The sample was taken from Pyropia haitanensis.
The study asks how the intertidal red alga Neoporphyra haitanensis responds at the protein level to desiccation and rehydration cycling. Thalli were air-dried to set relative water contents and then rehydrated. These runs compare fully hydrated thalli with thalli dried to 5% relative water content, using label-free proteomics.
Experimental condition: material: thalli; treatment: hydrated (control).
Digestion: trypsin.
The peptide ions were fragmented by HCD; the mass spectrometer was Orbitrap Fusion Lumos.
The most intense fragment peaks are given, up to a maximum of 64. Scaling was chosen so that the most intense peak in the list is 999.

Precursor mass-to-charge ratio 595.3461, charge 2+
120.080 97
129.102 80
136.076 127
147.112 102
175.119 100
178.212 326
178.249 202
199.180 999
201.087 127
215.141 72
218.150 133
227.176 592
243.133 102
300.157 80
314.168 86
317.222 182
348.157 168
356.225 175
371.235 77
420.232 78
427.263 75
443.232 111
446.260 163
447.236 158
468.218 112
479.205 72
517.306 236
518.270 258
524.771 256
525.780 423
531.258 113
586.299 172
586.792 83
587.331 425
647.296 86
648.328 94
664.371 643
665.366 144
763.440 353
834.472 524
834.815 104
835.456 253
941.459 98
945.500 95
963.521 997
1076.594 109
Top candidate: LLEAVFAEVAK (prob. 99%)
Elemental formula: C56H92N12O16; Precursor error: +1.9 ppm; Matched intensity: 61%; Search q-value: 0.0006; Observed mass: 1188.678 Da; Residues whose order the peaks leave open: none
Assigned peaks: 120.08 is imm F; 129.10 is y1-H2O; 147.11 is y1; 199.18 is a2; 201.09 is internal EA; 215.14 is internal LE-CO; 218.15 is y2; 227.18 is b2; 243.13 is internal LE; 300.16 is internal EAV; 317.22 is y3; 348.16 is internal FAE; 356.23 is b3; 427.26 is b4; 446.26 is y4; 517.31 is y5; 664.37 is y6; 763.44 is y7; 834.47 is y8; 945.50 is y9-H2O; 963.52 is y9; 1076.59 is y10